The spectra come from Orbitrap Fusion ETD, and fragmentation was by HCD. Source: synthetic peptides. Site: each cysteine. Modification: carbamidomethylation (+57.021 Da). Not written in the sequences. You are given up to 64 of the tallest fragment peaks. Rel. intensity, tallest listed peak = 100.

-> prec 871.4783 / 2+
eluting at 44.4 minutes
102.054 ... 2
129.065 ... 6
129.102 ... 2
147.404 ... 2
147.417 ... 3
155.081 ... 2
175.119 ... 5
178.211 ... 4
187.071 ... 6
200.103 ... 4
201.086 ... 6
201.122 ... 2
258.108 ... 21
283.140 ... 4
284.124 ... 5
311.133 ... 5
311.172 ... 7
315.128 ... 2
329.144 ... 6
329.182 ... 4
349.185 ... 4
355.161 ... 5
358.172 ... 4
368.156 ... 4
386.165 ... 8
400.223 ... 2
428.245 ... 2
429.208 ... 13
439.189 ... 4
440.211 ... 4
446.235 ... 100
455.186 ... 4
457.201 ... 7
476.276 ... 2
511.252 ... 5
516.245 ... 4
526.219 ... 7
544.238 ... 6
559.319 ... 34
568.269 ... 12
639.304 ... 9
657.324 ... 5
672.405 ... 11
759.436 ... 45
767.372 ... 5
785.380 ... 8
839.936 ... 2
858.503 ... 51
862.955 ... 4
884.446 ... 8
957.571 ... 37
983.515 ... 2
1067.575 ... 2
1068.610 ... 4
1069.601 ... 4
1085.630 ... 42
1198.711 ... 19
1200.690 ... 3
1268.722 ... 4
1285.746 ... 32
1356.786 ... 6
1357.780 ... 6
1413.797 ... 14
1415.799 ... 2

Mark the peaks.
- 175.119: y1
- 349.185: y3
- 446.235: y4
- 559.319: y5
- 672.405: y6
- 759.436: y7
- 858.503: y8
- 957.571: y9
- 1085.630: y10
- 1198.711: y11
- 1285.746: y12
- 1356.786: y13
- 1413.797: y14
- 129.065: b2
- 258.108: b3
- 329.144: b4
- 386.165: b5
- 457.201: b6
- 544.238: b7
- 657.324: b8
- 785.380: b9
- 884.446: b10
- 983.515: b11
- 429.208: y4-17
- 1068.610: y10-17
- 1268.722: y12-17
- 311.133: b4-18
- 368.156: b5-18
- 439.189: b6-18
- 526.219: b7-18
- 639.304: b8-18
- 767.372: b9-18
- 358.172: a5
- 516.245: a7
- 862.955: p-17(2+)
- 187.071: internal GE
- 200.103: internal AGA
- 201.086: internal EA
- 201.122: internal SL
- 311.172: internal SLQ-18
- 315.128: internal GEAG
- 329.182: internal SLQ
- 400.223: internal ASLQ
- 428.245: internal SLQV
- 102.054: imm. E
- 1069.601: y10-17 M+1
- 1357.780: y13 M+1

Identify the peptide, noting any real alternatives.
1. AGEAGASLQVVSLLPSSR (prob. 99%)